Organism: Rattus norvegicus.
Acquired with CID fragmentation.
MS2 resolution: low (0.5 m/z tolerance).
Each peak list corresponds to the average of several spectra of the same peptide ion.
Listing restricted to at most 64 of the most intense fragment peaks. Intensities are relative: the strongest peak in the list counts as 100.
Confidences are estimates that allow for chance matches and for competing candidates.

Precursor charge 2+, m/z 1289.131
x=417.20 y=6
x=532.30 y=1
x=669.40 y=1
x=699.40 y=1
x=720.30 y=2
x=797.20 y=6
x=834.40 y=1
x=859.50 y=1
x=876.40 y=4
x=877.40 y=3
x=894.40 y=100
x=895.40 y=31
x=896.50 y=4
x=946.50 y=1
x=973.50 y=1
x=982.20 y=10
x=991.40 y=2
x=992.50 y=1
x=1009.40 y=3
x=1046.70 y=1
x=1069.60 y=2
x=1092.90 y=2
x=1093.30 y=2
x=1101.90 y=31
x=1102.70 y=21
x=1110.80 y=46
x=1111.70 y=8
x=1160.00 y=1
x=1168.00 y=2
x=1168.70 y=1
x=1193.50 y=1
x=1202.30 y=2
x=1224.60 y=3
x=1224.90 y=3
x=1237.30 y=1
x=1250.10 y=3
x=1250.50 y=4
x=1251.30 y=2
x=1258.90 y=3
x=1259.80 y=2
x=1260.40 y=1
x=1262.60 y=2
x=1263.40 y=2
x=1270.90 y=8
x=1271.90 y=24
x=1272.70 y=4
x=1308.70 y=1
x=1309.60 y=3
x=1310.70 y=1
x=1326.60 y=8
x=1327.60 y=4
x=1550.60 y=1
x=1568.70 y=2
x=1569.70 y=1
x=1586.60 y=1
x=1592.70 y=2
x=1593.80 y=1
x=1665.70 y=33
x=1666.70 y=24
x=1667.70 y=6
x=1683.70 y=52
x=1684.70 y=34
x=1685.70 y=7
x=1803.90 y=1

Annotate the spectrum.
894.40: y7
1683.70: b15
1110.80: y19 2+
1684.70: b15 isotope
1665.70: b15-H2O
895.40: y7 isotope
982.20: y17 2+
417.20: y3
797.20: y6
876.40: y7-H2O
1224.60: y21 2+
1009.40: y8
1568.70: b14
991.40: y8-H2O
1569.70: b14 isotope

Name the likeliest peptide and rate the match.
1. EIDQEAAVEVSQLRDPQHDLER - 99%

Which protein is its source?
Cytochrome b-c1 complex subunit Rieske, mitochondrial (Uqcrfs1, P20788), residues 183 to 204.

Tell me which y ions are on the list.
y3, y6, y7, y8, y17, y19 and y21.